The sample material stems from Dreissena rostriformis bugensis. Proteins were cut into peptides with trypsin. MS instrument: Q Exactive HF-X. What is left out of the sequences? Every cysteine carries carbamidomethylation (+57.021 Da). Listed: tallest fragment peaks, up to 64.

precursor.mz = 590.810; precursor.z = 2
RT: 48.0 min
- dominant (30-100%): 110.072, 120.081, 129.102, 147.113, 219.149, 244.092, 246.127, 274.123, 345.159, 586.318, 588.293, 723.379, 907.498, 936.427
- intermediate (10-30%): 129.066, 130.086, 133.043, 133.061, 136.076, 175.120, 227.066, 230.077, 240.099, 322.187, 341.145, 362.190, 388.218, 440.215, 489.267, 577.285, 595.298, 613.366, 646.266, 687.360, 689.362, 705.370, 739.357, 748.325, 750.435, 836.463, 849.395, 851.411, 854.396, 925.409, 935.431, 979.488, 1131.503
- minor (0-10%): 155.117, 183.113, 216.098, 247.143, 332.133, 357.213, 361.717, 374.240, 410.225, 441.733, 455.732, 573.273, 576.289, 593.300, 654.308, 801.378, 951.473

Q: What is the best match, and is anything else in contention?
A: CLAIHPDQVK, firm

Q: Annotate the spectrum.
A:
246.127	a2
345.159	b3
586.318	y5
129.102	y1-H2O
274.123	b2
110.072	H immonium
244.092	int DQ
147.113	y1
907.498	y8
723.379	y6
133.043	a1
130.086	y1-NH3
341.145	int PDQ
705.370	y6-H2O
595.298	b5
836.463	y7
489.267	y4
440.215	int PDQV
362.190	y6^2+
322.187	int AIH
374.240	y3
216.098	int DQ-CO
410.225	y7-NH3^2+
357.213	y3-NH3

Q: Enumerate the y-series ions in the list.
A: y1, y3, y4, y5, y6, y7 and y8.